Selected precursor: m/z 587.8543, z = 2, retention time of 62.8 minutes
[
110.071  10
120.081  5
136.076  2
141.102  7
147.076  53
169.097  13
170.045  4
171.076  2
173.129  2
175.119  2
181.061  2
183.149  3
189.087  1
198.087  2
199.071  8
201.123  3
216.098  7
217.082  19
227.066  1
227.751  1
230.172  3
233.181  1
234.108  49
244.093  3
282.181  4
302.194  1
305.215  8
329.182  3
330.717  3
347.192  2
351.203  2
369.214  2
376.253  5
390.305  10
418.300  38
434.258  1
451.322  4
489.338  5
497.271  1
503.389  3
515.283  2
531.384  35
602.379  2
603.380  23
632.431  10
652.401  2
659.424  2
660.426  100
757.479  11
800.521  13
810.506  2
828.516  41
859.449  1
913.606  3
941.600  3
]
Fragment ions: y1 +Q (147.08); y2 +S (234.11); y3 +L (347.19); y5 +PA (515.28); b1 +(tmtpro)-L (418.30); b2 +L (531.38); b3 +E (660.43); b4 +P (757.48); b5 +A (828.52); b6 +L (941.60); y2-H2O (216.10); y2-NH3 (217.08); y3-H2O (329.18); y5-H2O (497.27); b5-H2O (810.51); a1 (390.31); a2 (503.39); a3 (632.43); a5 (800.52); a6 (913.61); int PA-CO (141.10); int PA (169.10); int LS-CO (173.13); int LS (201.12); int PAL (282.18); int PALS (369.21); intact tag (305.22)
Putative peptide: (tmtpro)-LLEPALSQ (confidence 99%)
PTMs: a TMTpro tag on the N-terminus | Chemical formula: C47[13C]7H92N10[15N]2O16 | Calculated mass: 1173.6930 Da | Mass error: +0.9 ppm | Explained intensity: 81% | Protein: Folylpolyglutamate synthase, mitochondrial (FPGS, Q05932) | Protein positions: 580-587 | Taxon: Homo sapiens | Neutral mass: 1173.694 Da

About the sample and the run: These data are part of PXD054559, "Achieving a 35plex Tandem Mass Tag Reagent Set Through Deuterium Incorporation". Sample: Homo sapiens. Experimental condition: material: cells. Proteolysis: trypsin. The experiment used HCD for fragmentation.